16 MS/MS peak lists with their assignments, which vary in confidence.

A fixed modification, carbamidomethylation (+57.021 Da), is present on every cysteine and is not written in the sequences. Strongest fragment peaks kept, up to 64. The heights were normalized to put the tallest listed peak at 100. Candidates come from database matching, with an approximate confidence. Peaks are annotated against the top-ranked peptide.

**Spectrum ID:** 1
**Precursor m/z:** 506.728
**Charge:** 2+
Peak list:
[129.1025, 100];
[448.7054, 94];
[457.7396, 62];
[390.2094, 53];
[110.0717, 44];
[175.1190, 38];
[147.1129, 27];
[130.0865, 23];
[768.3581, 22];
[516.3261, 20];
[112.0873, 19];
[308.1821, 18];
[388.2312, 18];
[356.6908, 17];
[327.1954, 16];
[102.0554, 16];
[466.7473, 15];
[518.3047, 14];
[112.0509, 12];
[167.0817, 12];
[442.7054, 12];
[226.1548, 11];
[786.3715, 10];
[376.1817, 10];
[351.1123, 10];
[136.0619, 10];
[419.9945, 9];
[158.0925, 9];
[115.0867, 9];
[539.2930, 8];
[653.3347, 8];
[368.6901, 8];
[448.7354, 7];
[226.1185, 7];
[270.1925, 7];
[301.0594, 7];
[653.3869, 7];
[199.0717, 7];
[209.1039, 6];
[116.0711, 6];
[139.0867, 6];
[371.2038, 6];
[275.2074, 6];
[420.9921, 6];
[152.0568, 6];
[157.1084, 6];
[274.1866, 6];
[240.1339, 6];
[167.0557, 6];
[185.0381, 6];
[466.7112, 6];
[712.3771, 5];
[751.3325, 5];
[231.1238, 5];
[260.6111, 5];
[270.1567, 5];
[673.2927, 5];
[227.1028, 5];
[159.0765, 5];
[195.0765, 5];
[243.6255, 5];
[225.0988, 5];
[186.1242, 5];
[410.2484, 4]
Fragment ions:
* 102.0554 = immonium E
* 112.0873 = immonium R-NH3
* 157.1084 = y1-H2O
* 158.0925 = y1-NH3
* 175.1190 = y1
* 308.1821 = y5^2
* 390.2094 = y3
* 457.7396 = precursor-H3PO4^2
* 518.3047 = y4
Potential peptides:
1. S[+79.9663]TEPKSQR - low, 55%
2. ST[+79.9663]EPKSQR - low, 40%
3. RLS[+79.9663]AEGGDK - very low, 5%
Observed mass: 1011.441 Da

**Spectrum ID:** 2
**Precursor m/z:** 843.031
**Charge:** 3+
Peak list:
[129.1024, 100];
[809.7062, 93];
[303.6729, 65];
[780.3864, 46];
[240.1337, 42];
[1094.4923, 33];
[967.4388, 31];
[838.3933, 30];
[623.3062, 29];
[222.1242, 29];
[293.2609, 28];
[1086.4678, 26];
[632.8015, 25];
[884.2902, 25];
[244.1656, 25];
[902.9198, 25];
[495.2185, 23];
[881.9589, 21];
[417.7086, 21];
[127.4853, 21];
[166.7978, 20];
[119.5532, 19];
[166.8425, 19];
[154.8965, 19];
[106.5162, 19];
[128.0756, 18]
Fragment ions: no ion series assigned
Potential peptides: no confident match
Observed mass: 2526.071 Da

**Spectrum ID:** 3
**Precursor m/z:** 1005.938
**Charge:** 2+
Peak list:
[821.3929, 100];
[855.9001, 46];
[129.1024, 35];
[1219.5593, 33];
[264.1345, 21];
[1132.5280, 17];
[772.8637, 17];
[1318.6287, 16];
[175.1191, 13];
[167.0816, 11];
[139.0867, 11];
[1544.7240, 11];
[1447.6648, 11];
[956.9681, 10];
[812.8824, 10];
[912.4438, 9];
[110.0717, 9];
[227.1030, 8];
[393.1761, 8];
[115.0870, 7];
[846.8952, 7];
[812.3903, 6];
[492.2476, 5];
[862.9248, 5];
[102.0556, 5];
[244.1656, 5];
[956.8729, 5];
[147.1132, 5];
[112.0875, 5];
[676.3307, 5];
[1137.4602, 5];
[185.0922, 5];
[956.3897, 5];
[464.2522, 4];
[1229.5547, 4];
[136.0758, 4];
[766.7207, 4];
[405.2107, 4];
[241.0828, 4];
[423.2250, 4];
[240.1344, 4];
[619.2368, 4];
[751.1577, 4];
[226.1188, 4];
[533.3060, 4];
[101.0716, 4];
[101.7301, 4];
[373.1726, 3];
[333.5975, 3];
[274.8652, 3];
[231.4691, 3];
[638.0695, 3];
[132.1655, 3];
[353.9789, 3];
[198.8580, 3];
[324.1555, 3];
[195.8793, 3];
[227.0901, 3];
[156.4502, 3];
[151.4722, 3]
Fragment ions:
* 102.0556 = immonium E
* 112.0875 = immonium R-NH3
* 136.0758 = immonium Y
* 175.1191 = y1
* 185.0922 = b2-H2O
* 227.1030 = PE internal
* 324.1555 = PPE internal
* 373.1726 = EVSG internal
* 405.2107 = y3
* 423.2250 = PPEV internal
* 533.3060 = y4
* 772.8637 = y13^2
* 812.3903 = y14-H2O^2
* 812.8824 = y14-NH3^2
* 821.3929 = y14^2
* 855.9001 = y15-H3PO4^2
* 912.4438 = y7
* 1132.5280 = y9
* 1219.5593 = y10
* 1318.6287 = y11
* 1447.6648 = y12
* 1544.7240 = y13
Potential peptides:
1. TTS[+79.9663]PPEVSGYSYEKTER - low, 60%
2. TT[+79.9663]SPPEVSGYSYEKTER - very low, 20%
3. T[+79.9663]TSPPEVSGYSYEKTER - very low, 20%
Same sequence; the site is what is uncertain.
Observed mass: 2009.861 Da

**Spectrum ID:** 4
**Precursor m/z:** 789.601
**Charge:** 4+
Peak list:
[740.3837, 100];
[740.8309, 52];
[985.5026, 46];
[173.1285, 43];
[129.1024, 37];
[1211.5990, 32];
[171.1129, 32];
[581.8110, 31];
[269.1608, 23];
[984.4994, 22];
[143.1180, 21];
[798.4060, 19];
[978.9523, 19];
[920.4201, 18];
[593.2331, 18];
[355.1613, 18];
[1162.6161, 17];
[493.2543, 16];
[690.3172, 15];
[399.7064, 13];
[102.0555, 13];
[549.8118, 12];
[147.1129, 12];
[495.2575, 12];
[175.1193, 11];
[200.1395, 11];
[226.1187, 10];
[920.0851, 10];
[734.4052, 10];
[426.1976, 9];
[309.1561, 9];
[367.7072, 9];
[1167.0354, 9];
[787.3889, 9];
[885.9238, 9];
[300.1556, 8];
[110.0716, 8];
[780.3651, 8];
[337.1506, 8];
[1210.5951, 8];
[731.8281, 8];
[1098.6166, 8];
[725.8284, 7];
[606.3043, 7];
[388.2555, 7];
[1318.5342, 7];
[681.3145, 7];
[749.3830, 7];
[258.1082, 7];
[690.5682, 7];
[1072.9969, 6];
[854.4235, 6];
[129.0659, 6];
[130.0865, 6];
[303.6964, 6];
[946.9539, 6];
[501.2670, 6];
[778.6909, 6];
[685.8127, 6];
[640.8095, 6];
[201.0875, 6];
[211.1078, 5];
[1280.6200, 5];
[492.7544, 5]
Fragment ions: no ion series assigned
Potential peptides: not identified
Observed mass: 3154.375 Da

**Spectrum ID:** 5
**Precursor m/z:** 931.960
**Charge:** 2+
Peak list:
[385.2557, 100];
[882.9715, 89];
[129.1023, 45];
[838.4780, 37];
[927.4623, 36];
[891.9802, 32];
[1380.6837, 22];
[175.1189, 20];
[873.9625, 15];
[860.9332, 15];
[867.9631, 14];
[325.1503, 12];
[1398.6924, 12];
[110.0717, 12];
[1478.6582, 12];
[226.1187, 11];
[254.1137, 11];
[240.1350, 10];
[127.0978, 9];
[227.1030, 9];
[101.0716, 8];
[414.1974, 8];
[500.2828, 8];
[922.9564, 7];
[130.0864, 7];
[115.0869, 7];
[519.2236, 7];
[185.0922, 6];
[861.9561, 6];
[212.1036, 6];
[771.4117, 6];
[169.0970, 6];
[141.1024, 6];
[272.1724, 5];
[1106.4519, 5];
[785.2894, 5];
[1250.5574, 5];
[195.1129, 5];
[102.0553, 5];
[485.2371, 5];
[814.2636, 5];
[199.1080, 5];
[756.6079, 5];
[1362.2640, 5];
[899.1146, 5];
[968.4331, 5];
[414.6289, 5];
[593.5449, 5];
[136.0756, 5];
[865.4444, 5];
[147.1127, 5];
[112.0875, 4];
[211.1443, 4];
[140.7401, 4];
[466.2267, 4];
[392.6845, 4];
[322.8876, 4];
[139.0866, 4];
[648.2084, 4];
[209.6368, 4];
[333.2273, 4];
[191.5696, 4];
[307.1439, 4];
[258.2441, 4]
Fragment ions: no ion series assigned
Potential peptides: none found
Observed mass: 1861.905 Da

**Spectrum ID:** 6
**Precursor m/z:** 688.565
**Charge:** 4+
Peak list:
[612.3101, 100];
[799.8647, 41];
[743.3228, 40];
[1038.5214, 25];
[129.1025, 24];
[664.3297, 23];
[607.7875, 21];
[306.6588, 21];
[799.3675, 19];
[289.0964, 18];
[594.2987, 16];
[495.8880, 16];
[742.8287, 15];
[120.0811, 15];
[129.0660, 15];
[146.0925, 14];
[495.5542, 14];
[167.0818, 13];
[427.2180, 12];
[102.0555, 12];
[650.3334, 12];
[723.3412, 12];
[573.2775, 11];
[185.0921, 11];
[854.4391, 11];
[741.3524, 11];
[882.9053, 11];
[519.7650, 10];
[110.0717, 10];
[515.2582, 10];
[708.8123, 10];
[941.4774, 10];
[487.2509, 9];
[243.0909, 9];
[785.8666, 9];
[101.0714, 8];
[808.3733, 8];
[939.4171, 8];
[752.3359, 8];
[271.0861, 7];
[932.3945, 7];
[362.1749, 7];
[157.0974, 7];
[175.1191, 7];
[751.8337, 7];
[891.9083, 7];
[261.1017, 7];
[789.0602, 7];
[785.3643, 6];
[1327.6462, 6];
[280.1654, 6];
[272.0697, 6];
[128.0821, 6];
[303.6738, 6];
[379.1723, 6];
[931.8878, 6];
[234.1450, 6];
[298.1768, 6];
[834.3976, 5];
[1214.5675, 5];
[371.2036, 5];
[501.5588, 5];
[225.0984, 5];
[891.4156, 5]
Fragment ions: no ion series assigned
Potential peptides: no reliable match
Observed mass: 2750.231 Da

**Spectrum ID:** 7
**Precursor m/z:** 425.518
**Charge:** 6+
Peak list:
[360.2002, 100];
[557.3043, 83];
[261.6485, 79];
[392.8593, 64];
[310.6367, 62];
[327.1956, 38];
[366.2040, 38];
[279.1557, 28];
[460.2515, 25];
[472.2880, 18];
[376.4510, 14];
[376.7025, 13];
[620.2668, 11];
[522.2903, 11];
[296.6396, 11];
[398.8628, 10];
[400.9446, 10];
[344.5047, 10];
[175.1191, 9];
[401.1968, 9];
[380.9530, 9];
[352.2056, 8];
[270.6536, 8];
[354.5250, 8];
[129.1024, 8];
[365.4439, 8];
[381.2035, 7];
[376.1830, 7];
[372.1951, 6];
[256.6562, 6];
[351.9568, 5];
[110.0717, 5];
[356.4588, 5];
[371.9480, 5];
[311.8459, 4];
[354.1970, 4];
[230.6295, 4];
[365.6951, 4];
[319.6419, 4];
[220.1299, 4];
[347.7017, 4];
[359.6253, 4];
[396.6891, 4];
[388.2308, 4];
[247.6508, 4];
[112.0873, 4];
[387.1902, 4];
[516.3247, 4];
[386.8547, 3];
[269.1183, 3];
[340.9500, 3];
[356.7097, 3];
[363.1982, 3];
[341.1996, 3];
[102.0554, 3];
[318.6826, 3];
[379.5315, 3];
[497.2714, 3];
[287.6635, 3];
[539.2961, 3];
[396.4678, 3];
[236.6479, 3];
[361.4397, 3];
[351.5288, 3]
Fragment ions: no ion series assigned
Potential peptides: unidentified
Observed mass: 2547.064 Da

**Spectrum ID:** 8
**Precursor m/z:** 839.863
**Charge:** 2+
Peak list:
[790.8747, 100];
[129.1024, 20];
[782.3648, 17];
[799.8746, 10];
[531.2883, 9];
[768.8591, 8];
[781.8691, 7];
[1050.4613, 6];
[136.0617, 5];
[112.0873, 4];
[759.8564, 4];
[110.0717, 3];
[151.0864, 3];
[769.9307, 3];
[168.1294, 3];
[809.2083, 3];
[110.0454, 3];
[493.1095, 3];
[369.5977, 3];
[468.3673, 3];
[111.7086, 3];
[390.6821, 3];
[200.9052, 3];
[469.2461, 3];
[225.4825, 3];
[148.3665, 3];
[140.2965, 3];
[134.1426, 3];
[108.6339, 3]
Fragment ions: no ion series assigned
Potential peptides: no confident match
Observed mass: 1677.711 Da

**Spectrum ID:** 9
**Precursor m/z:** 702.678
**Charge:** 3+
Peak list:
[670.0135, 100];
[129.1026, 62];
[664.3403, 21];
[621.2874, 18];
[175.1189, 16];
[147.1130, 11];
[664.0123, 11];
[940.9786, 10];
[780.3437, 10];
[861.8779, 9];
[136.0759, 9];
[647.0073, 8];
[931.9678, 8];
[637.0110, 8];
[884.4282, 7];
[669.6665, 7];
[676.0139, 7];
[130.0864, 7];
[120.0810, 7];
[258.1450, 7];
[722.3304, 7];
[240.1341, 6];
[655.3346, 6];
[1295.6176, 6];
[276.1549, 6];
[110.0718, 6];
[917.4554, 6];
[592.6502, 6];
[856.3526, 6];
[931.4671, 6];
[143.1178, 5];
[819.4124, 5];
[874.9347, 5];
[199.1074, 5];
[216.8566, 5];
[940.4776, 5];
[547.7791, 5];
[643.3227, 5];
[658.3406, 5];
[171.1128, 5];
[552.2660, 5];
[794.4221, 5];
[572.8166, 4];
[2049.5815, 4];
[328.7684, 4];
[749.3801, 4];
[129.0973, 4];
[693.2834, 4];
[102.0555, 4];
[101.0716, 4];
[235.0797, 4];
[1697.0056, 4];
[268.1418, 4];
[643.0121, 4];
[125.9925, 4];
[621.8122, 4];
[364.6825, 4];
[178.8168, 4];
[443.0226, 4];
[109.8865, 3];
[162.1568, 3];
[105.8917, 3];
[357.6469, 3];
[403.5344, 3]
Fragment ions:
* 102.0555 = immonium E
* 120.0810 = immonium F
* 129.1026 = y1-H2O
* 130.0864 = y1-NH3
* 147.1130 = y1
* 258.1450 = y2-H2O
* 276.1549 = y2
* 547.7791 = b10-H2O^2
* 552.2660 = y4
* 621.2874 = y5-H3PO4
* 621.8122 = b11-NH3^2
* 670.0135 = precursor-H3PO4^3
* 749.3801 = y6-H3PO4
* 819.4124 = y14-H3PO4^2
* 931.4671 = b16-H3PO4^2
* 931.9678 = b16-H3PO4^2+i
* 940.4776 = y16-H3PO4^2
* 940.9786 = y16-H3PO4^2+i
* 1295.6176 = y11-H3PO4
Potential peptides:
1. KLEDVKNSPTFKS[+79.9663]FEEK - high, 95%
Molecular formula: C91H145N22O33P; Theoretical neutral mass: 2105.0082 Da; Observed mass: 2105.012 Da

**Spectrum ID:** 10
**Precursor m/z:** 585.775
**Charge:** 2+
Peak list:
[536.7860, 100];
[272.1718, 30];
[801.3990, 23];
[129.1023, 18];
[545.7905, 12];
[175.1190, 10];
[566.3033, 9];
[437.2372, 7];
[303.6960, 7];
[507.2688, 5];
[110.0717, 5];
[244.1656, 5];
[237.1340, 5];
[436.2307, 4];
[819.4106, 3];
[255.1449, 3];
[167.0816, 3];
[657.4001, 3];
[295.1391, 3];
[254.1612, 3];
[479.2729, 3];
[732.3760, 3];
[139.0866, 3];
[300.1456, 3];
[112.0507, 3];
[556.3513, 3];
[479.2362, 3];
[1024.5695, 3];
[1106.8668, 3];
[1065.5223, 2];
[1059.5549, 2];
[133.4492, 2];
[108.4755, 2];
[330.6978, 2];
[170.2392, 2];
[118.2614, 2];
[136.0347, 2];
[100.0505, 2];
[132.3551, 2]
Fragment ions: no ion series assigned
Potential peptides: unidentified
Observed mass: 1169.535 Da

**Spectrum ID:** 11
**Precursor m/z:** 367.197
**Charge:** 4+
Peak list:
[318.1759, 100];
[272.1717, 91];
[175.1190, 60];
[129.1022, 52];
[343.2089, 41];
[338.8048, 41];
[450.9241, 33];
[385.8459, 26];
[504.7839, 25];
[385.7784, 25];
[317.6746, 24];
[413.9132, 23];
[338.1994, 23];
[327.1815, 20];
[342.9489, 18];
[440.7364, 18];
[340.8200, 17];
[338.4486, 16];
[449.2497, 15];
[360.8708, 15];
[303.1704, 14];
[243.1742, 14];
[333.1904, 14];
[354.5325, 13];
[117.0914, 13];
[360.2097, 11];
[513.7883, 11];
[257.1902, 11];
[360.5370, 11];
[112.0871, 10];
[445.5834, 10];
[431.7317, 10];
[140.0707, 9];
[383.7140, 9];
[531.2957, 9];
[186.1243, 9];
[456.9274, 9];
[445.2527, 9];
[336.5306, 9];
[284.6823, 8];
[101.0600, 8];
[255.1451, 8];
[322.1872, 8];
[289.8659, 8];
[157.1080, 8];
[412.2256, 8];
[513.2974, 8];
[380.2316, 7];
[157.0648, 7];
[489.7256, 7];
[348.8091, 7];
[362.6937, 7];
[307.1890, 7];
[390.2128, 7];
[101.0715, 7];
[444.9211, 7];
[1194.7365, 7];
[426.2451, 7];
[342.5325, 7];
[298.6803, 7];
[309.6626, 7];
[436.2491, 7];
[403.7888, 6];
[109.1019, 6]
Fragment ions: no ion series assigned
Potential peptides: not identified
Observed mass: 1464.759 Da

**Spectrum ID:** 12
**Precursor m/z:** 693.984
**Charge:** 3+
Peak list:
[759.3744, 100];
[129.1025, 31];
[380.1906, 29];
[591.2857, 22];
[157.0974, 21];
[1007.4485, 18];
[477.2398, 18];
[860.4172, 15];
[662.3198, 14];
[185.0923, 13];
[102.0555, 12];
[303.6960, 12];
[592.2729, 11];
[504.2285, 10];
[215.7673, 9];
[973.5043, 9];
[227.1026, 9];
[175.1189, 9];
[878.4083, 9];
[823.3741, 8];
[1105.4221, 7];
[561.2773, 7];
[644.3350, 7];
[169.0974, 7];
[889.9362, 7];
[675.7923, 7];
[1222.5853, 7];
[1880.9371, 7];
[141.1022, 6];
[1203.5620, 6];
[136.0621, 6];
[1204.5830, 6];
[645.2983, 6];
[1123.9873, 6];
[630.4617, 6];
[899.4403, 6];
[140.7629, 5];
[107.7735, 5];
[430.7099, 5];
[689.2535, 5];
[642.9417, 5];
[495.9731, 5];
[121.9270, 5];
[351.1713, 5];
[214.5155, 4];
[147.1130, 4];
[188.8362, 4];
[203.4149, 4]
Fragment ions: no ion series assigned
Potential peptides: unassigned
Observed mass: 2078.930 Da

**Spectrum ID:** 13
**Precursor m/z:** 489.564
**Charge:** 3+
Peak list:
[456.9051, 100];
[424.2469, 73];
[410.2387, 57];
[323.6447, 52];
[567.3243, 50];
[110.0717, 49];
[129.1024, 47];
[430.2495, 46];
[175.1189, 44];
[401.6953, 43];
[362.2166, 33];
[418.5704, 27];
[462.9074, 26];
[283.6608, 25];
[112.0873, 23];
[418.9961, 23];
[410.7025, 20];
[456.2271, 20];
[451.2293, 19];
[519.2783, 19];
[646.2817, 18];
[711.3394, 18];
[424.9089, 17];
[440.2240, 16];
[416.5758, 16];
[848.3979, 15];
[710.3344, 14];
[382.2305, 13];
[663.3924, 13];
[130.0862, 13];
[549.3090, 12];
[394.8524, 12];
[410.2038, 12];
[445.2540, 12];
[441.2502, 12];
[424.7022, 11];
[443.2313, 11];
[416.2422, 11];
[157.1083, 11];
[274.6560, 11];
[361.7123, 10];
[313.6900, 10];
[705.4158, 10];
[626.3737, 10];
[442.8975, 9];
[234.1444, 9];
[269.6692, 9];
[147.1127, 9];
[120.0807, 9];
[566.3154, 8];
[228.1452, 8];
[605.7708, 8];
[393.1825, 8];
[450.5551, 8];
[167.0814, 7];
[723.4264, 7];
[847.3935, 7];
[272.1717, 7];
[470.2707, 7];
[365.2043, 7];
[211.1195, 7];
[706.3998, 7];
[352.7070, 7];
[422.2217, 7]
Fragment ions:
* 112.0873 = immonium R-NH3
* 157.1083 = b2^2
* 175.1189 = y1
* 269.6692 = b4-H3PO4^2
* 401.6953 = b6-H3PO4^2
* 456.9051 = precursor-H3PO4^3
* 470.2707 = y4
* 549.3090 = y5-H2O
* 567.3243 = y5
Potential peptides:
1. RRRS[+79.9663]PS[+79.9663]PPPTR - high, 95%
Molecular formula: C54H97N23O21P2; Theoretical neutral mass: 1465.6705 Da; Observed mass: 1465.670 Da

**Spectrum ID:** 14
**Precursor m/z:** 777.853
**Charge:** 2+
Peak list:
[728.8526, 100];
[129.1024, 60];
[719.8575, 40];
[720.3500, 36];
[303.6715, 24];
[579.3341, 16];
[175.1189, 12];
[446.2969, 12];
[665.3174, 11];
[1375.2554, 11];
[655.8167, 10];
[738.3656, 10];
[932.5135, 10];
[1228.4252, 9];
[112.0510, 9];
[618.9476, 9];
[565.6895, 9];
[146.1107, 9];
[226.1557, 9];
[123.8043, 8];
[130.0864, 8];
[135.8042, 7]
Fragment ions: no ion series assigned
Potential peptides: no peptide assigned
Observed mass: 1553.691 Da

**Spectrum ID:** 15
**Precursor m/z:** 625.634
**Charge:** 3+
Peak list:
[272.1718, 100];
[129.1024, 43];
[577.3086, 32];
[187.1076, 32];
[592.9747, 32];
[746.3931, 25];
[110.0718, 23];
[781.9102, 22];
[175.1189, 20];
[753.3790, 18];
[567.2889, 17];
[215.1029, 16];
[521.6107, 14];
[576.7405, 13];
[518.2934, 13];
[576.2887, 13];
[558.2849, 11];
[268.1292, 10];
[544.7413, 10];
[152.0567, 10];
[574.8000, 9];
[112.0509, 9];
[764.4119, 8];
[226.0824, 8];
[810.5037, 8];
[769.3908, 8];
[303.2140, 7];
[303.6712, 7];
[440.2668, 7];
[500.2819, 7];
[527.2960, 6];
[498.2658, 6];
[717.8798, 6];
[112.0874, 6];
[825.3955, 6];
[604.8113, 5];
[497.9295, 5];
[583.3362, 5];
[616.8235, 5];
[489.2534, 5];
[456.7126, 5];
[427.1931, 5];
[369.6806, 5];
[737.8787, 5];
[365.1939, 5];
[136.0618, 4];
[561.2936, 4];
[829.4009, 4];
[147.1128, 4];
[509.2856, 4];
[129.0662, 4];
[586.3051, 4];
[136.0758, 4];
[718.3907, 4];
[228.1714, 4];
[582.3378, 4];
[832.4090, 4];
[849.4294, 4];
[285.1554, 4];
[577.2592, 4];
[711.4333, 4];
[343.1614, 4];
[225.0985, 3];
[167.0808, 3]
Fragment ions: no ion series assigned
Potential peptides: none found
Observed mass: 1873.880 Da

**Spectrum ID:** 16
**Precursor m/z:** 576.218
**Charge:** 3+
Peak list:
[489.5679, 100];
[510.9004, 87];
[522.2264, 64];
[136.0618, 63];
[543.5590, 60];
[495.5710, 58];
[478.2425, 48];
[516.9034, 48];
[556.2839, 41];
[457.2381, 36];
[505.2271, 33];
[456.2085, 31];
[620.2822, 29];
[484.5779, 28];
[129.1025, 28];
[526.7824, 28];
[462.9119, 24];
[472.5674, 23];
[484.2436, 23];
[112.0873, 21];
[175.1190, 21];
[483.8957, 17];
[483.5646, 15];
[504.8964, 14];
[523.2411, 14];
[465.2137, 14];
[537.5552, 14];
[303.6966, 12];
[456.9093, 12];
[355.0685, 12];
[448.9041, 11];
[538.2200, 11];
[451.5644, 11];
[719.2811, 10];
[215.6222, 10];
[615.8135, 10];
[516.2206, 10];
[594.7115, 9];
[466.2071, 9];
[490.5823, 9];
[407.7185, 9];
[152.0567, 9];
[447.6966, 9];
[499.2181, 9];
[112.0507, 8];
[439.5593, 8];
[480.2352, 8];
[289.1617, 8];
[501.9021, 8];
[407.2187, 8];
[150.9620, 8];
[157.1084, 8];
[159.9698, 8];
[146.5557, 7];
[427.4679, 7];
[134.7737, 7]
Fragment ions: no ion series assigned
Potential peptides: none found
Observed mass: 1725.632 Da

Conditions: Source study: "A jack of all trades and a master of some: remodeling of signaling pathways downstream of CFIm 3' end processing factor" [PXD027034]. This one is from Homo sapiens. Acquisition instrument: Q Exactive HF.